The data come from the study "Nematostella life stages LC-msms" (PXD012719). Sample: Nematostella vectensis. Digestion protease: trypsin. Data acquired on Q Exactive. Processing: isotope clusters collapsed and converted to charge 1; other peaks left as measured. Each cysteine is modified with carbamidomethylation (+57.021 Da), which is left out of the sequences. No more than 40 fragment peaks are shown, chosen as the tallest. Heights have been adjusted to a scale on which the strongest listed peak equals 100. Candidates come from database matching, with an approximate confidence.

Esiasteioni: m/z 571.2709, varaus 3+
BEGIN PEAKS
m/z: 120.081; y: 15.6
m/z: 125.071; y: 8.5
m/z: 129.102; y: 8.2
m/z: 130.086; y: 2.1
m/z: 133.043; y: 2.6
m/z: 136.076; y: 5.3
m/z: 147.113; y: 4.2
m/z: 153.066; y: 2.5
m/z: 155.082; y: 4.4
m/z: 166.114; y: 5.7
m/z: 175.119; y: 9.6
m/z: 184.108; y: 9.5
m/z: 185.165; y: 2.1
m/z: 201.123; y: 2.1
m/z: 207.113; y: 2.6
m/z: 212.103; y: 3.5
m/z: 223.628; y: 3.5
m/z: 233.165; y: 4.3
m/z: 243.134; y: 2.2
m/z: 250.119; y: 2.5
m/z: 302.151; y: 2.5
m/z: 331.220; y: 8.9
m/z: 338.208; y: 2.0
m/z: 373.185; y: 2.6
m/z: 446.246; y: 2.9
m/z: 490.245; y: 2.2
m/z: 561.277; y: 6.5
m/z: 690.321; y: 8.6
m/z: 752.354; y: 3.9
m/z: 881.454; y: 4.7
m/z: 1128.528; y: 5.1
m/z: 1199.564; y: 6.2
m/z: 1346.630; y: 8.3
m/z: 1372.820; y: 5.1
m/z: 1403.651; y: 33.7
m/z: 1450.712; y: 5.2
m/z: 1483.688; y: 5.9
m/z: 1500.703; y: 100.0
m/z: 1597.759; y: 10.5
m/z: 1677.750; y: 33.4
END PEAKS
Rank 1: NPPGFAFCIFDDRR, good / NPPGFAFCVFEDRR, speculative
Different peptides fit this precursor.
Molecular formula: C77H110N22O21S; Monoisotopic mass: 1710.7937 Da; Precursor error: -1.6 ppm; Bonds covered: 10 of 13; Source protein: RRM domain-containing protein (NEMVEDRAFT_v1g137713, A7SYA7); Protein positions: 36-49; Measured neutral mass: 1710.791 Da
Fragment ions, taking the likeliest candidate:
BEGIN PEAKS
m/z: 120.081; y: 15.6; id: immonium F
m/z: 125.071; y: 8.5; id: none
m/z: 129.102; y: 8.2; id: none
m/z: 130.086; y: 2.1; id: none
m/z: 133.043; y: 2.6; id: immonium C(cam)
m/z: 136.076; y: 5.3; id: none
m/z: 147.113; y: 4.2; id: none
m/z: 153.066; y: 2.5; id: none
m/z: 155.082; y: 4.4; id: internal PG
m/z: 166.114; y: 5.7; id: y2++
m/z: 175.119; y: 9.6; id: y1
m/z: 184.108; y: 9.5; id: a2
m/z: 185.165; y: 2.1; id: none
m/z: 201.123; y: 2.1; id: none
m/z: 207.113; y: 2.6; id: none
m/z: 212.103; y: 3.5; id: b2
m/z: 223.628; y: 3.5; id: y3++
m/z: 233.165; y: 4.3; id: none
m/z: 243.134; y: 2.2; id: none
m/z: 250.119; y: 2.5; id: none
m/z: 302.151; y: 2.5; id: internal PGF
m/z: 331.220; y: 8.9; id: y2
m/z: 338.208; y: 2.0; id: none
m/z: 373.185; y: 2.6; id: internal PGFA
m/z: 446.246; y: 2.9; id: y3
m/z: 490.245; y: 2.2; id: none
m/z: 561.277; y: 6.5; id: y4
m/z: 690.321; y: 8.6; id: none
m/z: 752.354; y: 3.9; id: none
m/z: 881.454; y: 4.7; id: none
m/z: 1128.528; y: 5.1; id: y8
m/z: 1199.564; y: 6.2; id: y9
m/z: 1346.630; y: 8.3; id: y10
m/z: 1372.820; y: 5.1; id: none
m/z: 1403.651; y: 33.7; id: y11
m/z: 1450.712; y: 5.2; id: none
m/z: 1483.688; y: 5.9; id: y12-NH3
m/z: 1500.703; y: 100.0; id: y12
m/z: 1597.759; y: 10.5; id: y13
m/z: 1677.750; y: 33.4; id: none
END PEAKS